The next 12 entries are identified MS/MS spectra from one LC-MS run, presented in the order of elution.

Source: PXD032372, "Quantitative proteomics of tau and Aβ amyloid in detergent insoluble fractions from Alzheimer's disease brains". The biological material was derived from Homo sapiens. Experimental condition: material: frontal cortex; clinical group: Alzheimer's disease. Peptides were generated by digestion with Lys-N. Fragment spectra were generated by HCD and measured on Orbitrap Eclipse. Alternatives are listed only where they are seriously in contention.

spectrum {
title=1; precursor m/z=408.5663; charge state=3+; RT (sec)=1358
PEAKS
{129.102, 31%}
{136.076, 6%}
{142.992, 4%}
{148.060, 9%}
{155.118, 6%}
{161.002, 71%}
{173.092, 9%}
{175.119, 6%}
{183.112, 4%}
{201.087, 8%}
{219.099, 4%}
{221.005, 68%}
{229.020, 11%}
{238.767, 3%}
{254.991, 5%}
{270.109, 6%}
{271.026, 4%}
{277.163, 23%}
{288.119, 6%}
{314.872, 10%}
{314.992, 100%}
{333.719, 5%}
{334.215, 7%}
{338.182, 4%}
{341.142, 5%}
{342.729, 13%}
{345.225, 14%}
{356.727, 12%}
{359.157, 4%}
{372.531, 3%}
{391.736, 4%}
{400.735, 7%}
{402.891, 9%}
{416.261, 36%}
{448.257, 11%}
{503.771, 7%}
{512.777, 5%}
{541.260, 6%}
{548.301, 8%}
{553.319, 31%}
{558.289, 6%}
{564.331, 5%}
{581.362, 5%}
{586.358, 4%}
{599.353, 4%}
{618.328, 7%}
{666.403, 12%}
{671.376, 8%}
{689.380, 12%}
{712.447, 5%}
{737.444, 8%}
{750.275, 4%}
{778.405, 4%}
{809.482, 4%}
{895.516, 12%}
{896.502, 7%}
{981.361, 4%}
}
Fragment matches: y4 (416.26), y5 (553.32), y5++ (277.16), y3 (345.23), y6 (666.40), y9 (895.52), y9++ (448.26), p-NH3+++ (402.89), y7 (737.44), b7 (671.38), y11++ (548.30), y10-H2O++ (503.77), y1 (175.12), int. AES (288.12), int. AES-H2O (270.11), b6-NH3 (541.26), b6 (558.29), y10++ (512.78), b2-NH3 (183.11), int. AESA (359.16)
Leading candidate: KAESAALHAGLR (0.99)

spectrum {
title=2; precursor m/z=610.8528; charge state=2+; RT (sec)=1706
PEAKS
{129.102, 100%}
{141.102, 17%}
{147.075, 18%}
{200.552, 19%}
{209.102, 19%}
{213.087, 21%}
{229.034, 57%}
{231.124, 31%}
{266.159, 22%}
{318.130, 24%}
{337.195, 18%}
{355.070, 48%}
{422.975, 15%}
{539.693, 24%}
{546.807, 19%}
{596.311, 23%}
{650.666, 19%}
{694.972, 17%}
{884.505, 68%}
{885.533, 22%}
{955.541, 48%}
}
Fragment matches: y1-H2O (129.10), y8 (884.51), y9 (955.54), b2 (266.16), y10++ (546.81), b3 (337.20)
Leading candidate: KHAPVLELEGK (0.90)

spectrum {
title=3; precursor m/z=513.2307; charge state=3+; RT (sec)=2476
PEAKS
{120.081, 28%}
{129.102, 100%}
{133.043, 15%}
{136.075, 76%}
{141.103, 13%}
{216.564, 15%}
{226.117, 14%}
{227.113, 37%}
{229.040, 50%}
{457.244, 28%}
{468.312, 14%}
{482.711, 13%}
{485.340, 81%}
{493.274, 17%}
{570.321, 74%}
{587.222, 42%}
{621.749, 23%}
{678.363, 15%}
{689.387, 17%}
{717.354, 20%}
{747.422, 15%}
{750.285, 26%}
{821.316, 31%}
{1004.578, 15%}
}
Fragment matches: imm Y (136.08), b6 (570.32), y5 (587.22), y2 (227.11), y7 (821.32), b5 (457.24), y6 (750.29), b7 (717.35), imm C(cam) (133.04)
Leading candidate: KAAADLM(ox)AYC(cam)EAHA (0.90)

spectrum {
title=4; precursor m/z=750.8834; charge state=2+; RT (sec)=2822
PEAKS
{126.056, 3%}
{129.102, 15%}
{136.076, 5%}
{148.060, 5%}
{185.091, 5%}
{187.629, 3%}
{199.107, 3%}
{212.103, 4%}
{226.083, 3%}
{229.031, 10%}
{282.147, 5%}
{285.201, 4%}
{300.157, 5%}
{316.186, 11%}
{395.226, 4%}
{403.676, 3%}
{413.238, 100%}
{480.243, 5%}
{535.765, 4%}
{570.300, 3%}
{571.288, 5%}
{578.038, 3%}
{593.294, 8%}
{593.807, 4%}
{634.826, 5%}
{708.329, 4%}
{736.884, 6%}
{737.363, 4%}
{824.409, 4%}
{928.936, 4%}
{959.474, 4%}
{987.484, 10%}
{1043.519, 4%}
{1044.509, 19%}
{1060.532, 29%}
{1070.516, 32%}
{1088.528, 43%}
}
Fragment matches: y4 (413.24), b9 (1088.53), b9-H2O (1070.52), a9 (1060.53), y3 (316.19), b8 (987.48), b10++ (593.29), imm Y (136.08), int. PPS (282.15), int. PS (185.09), b9-H2O++ (535.77), y4-H2O (395.23), int. PN (212.10), b2 (285.20), b7 (824.41), int. TP (199.11)
Leading candidate: KRPNPC(cam)AYTPPSL (0.90)

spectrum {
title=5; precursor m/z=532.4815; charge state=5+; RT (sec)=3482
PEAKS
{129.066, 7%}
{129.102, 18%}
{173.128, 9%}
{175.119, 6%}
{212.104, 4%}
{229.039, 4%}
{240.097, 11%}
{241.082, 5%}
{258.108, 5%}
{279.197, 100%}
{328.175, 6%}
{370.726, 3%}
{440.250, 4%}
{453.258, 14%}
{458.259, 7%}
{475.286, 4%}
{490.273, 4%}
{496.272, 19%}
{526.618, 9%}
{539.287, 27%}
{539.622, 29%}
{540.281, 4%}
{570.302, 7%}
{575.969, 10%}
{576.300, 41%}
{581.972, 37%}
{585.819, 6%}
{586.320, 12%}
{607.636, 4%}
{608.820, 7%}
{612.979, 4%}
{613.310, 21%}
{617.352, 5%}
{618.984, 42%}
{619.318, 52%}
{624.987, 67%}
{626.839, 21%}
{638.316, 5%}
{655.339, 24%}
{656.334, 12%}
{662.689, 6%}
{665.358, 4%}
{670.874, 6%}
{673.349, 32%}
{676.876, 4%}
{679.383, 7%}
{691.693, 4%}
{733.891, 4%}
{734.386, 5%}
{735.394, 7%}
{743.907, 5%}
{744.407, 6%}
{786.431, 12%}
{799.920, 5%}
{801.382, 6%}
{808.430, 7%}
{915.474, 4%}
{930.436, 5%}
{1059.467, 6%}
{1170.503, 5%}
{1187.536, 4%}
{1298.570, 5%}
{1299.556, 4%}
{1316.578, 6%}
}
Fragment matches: y4++ (279.20), y16+++ (624.99), y15+++ (581.97), b6 (673.35), y14+++ isotope (539.62), y14+++ (539.29), b6-H2O (655.34), y13+++ (496.27), y12+++ (453.26), b5 (586.32), b7 (786.43), int. EQ-H2O (240.10), y12++ (679.38), b4 (458.26), y14++ (808.43), y13-NH3++ (735.39), b6-H2O++ (328.18), y1 (175.12), y12-NH3++ (670.87), y10-NH3++ (585.82), y17+++ (662.69), y13++ isotope (744.41), y19+++ (734.39), y14-NH3++ (799.92), int. EQ (258.11), y13++ (743.91), b4-H2O (440.25), y18+++ (691.69), b8 (915.47)
Leading candidate: KSIEQSIEQEEGLNRSSADLRIR (0.90)

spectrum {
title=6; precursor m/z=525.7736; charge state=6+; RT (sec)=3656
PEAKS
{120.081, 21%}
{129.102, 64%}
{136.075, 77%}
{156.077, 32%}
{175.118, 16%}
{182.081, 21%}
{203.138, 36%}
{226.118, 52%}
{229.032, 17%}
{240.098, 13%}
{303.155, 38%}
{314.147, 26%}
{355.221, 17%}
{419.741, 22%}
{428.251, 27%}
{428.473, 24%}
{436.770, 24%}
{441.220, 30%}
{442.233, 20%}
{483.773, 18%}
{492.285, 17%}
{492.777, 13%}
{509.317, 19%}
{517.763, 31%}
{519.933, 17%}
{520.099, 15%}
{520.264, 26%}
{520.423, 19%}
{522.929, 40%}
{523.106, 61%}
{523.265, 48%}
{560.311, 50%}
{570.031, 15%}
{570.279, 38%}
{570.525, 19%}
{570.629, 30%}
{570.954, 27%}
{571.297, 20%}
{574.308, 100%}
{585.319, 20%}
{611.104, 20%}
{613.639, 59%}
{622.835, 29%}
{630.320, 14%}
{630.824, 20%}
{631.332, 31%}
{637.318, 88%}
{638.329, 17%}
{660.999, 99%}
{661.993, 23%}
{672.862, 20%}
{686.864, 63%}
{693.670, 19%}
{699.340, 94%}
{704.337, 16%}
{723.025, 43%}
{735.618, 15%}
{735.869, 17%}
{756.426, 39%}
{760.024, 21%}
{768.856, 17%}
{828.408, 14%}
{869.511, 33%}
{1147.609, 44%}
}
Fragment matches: y17+++ (661.00), y18+++ (699.34), y16+++ (637.32), y15+++ (613.64), y19+++ (723.03), p-NH3^6 (522.93), y3 (441.22), y14+++ (570.63), b7++ (428.25), b7-NH3++ (419.74), b10++ (585.32), b8-NH3++ (483.77), b8++ (492.29), b6-NH3++ (355.22), y1 (175.12)
Leading candidate: KIRSLQEQADAAEERAGTLQRELDHER (0.90)

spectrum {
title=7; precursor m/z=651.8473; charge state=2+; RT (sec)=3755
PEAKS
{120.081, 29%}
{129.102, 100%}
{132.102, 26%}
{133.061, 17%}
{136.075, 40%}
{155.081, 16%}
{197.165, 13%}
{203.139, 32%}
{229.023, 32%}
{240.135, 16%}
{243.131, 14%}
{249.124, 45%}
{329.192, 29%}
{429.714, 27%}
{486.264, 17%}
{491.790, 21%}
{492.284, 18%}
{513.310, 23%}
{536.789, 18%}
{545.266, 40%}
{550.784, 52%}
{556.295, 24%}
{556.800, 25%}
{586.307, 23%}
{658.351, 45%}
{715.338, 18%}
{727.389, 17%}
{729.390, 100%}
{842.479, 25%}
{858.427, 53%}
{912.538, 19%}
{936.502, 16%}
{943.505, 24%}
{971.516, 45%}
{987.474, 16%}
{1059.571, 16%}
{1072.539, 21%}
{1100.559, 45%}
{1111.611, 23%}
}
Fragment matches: b6 (729.39), b7 (858.43), b9++ (550.78), b8 (971.52), b9 (1100.56), y2 (203.14), b7++ (429.71), y1 (132.10), y5-H2O (556.30), b10++ (586.31), b4 (513.31), b8++ (486.26)
Leading candidate: KRDLSEELEAL (0.99)
Probable co-eluting peptide: KRVELLQDELALSEPRG [z=3] - y3 (329.19), y5 (545.27), y6 (658.35), y8 (842.48), b9 (1111.61)

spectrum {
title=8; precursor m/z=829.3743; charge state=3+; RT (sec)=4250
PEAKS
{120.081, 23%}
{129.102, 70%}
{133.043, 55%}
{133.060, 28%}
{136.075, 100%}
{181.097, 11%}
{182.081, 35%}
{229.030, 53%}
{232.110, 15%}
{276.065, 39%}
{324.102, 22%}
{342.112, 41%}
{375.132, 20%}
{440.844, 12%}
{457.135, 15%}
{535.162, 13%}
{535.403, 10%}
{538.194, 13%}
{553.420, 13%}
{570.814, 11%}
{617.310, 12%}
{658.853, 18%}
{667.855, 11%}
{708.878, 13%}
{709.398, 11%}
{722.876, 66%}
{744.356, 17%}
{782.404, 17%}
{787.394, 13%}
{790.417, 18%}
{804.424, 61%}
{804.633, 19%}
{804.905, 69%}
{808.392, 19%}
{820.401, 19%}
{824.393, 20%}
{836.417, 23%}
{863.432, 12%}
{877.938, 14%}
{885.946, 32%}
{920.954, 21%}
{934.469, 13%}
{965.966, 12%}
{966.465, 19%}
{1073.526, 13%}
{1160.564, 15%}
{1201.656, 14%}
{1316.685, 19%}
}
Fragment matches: imm Y (136.08), b13++ (722.88), b14++ (804.42), imm C(cam) (133.04), y2 (342.11), y1 (182.08), b15++ (885.95), imm F (120.08), y2-H2O (324.10), int. C(cam)VD (375.13), b16++ isotope (966.47), b12 (1316.69), b12++ (658.85), y3 (457.14), b11 (1201.66), y4-H2O (538.19), int. C(cam)VDC(cam) (535.16), b16++ (965.97)
Leading candidate: KLAGQRFTAVEDQYYC(cam)VDC(cam)Y (0.90)

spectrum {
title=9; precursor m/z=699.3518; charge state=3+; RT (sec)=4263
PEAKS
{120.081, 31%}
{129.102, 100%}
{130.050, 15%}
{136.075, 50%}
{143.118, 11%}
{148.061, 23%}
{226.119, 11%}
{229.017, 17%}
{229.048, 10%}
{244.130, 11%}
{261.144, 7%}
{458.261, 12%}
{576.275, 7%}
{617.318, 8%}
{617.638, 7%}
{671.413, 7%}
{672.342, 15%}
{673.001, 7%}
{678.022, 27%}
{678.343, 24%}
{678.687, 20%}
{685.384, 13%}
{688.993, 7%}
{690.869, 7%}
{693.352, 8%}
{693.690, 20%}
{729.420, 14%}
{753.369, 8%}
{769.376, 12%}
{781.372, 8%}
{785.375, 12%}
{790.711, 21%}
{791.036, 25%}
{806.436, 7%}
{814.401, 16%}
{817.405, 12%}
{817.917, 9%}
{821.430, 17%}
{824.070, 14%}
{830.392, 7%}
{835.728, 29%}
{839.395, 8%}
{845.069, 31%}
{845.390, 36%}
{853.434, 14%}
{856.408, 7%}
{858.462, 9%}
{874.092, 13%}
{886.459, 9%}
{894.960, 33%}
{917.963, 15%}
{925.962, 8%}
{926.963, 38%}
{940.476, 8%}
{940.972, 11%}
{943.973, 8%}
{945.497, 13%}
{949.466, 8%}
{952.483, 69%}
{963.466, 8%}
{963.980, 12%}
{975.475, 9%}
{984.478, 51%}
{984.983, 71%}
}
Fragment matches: y17++ isotope (984.98), y17-CH4SO++ (952.48), y17++ (984.48), y16++ (926.96), y16-CH4SO++ (894.96), imm F (120.08), p-CH4SO+++ (678.02), p-NH3+++ (693.69), y15-CH4SO++ (821.43), y16-H2O++ (917.96), y6 (729.42), y15++ (853.43), y8 (945.50), b2 (244.13), b2-H2O (226.12), y14++ (817.92), y7 (858.46), y17-H2O++ (975.48), p-H2O+++ (693.35), b10++ (576.28)
Leading candidate: KDFASRGIEM(ox)SEVRLNLD (0.90)

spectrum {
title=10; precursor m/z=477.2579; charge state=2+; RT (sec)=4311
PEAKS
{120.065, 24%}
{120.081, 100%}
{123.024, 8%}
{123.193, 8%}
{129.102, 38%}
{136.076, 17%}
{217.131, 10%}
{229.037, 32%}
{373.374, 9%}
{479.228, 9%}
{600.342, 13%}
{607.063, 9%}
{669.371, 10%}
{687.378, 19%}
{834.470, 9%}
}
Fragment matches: imm F (120.08), y1 (120.07), b6 (687.38), b5 (600.34), b6-H2O (669.37), int. PFSF (479.23)
Leading candidate: KNLPFSFT (0.90)

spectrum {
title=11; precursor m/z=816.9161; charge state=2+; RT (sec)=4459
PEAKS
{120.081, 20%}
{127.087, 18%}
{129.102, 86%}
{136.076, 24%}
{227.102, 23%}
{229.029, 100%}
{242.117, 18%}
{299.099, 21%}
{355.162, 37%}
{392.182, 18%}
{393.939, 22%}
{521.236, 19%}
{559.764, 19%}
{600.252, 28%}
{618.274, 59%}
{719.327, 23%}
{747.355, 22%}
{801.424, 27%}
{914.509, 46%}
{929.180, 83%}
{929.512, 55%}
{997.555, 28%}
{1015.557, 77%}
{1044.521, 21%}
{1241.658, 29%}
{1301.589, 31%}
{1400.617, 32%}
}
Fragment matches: b9 (1015.56), y6 (618.27), b8 (914.51), int. PEQ (355.16), b11 (1241.66), y6-H2O (600.25), b9-H2O (997.56), b7 (801.42), y7 (719.33), y4 (392.18)
Leading candidate: KSSALQWLTPEQTSG (0.90)

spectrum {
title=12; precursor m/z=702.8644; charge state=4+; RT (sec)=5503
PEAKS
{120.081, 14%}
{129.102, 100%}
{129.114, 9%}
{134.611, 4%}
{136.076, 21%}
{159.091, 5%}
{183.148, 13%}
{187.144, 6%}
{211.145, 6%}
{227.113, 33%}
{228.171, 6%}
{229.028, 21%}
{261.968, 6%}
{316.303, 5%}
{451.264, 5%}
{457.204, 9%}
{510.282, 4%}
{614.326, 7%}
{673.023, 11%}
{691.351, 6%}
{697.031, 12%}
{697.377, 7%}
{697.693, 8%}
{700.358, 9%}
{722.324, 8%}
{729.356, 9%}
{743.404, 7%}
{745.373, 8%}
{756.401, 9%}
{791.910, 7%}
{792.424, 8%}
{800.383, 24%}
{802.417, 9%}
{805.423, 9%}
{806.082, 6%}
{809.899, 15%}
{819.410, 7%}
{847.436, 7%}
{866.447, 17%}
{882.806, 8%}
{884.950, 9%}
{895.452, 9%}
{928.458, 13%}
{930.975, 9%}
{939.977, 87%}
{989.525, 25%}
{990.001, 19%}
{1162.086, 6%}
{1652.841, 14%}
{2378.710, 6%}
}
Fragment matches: y6 (800.38), imm Y (136.08), y7 (928.46), b13++ (756.40), y5 (729.36), imm R (129.11), b14++ (791.91), y4 (614.33), b12-NH3++ (691.35), imm W (159.09), y3 (451.26)
Leading candidate: KLLNNGDKWEAEIAANIQADYLYR (0.90)